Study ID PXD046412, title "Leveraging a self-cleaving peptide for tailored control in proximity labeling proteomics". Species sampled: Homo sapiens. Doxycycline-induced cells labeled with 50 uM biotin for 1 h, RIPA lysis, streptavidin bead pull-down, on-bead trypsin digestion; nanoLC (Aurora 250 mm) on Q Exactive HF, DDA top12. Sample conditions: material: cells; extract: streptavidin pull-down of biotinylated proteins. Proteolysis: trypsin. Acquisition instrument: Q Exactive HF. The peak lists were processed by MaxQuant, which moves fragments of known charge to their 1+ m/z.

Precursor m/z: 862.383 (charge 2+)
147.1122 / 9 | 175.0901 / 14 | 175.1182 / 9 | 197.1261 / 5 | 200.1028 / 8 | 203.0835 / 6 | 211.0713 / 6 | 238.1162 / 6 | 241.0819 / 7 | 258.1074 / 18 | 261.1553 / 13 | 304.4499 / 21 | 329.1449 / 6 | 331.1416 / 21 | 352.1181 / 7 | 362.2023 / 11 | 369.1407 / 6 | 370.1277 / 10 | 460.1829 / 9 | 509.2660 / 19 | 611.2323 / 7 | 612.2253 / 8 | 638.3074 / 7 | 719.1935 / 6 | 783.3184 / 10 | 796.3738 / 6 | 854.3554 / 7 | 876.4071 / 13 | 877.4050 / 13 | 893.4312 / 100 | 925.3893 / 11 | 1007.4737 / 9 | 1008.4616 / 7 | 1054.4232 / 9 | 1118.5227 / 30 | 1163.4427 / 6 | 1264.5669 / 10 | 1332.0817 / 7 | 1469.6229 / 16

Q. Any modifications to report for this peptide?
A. Modifications to report: none.

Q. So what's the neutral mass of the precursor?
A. Result 1722.751 Da; calc: (m/z − 1.00728) × 2.

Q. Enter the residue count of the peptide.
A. 15 residues in total.

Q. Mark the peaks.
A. [(147.1122, "y1"), (175.0901, "a2"), (200.1028, "int AQ"), (203.0835, "b2"), (258.1074, "int QE"), (261.1553, "y2"), (329.1449, "int AQE"), (331.1416, "b3"), (362.2023, "y3"), (460.1829, "b4"), (509.2660, "y4"), (638.3074, "y5"), (796.3738, "y7"), (876.4071, "y8-NH3"), (877.4050, "y8-NH3 13C"), (893.4312, "y8"), (1007.4737, "y9"), (1118.5227, "y10-NH3"), (1264.5669, "y11")]

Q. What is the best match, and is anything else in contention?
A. MAQEEQNPGTEFTNK (confidence 99%)